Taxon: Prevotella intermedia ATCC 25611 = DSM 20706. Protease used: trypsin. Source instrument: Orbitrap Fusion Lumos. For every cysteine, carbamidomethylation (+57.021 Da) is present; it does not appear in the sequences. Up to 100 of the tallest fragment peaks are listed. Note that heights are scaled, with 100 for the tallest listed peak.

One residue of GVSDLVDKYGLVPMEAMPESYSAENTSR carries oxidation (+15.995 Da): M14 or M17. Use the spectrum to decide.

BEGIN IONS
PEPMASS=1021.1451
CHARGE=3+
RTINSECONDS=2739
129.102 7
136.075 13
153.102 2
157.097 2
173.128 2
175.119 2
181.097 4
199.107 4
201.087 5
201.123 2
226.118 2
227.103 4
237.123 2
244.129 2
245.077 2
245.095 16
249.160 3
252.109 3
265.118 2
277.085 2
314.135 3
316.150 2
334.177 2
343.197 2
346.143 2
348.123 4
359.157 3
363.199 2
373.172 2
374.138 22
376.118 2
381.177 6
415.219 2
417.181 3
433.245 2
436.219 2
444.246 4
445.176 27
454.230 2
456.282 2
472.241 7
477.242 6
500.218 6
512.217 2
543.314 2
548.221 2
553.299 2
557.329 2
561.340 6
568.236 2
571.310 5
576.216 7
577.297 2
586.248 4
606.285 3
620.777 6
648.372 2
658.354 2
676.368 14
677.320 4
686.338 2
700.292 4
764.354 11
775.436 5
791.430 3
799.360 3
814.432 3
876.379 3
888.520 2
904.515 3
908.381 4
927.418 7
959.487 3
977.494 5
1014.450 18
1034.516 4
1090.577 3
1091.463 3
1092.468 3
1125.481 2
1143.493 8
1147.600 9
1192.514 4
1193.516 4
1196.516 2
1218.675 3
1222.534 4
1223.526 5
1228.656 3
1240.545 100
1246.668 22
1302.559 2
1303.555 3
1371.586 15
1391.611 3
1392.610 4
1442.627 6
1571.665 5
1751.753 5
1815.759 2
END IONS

M14, not M17, is consistent with y12 at 1371.586, y13 at 1442.627 and y14 at 1571.665. Assigned site M14: GVSDLVDKYGLVPM[+15.9949]EAMPESYSAENTSR.

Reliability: 0.95
Fragment matches: y1 = 175.12, y3 = 363.20, y4 = 477.24, y5 = 606.29, y6 = 677.32, y7 = 764.35, y8 = 927.42, y9 = 1014.45, y10 = 1143.49, y11 = 1240.55, y11^2 = 620.78, y12 = 1371.59, y13 = 1442.63, y14 = 1571.67, y16 = 1815.76, y16^2 = 908.38, b2 = 157.10, b3 = 244.13, b4 = 359.16, b5 = 472.24, b6 = 571.31, b7 = 686.34, b8 = 814.43, b9 = 977.49, b10 = 1034.52, b11 = 1147.60, b12 = 1246.67, y10-H2O = 1125.48, y11-H2O = 1222.53, y11-NH3 = 1223.53, y16-CH4SO = 1751.75, y16-CH4SO^2 = 876.38, b3-H2O = 226.12, b5-H2O = 454.23, b6-H2O = 553.30, b9-H2O = 959.49, b12-H2O = 1228.66, a2 = 129.10, a5 = 444.25, a6 = 543.31, a12 = 1218.68, int PE-CO = 199.11, int EA = 201.09, int PE = 227.10, int PM[+15.9949] = 245.10, int M[+15.9949]E = 277.09, int PES = 314.14, int SDL = 316.15, int YGL = 334.18, int VDK = 343.20, int M[+15.9949]EA = 348.12, int PM[+15.9949]E = 374.14, int VSDL = 415.22, int YGLV = 433.25, int PM[+15.9949]EA = 445.18, int LVDK = 456.28, int PM[+15.9949]EAM = 576.22, Y immonium = 136.08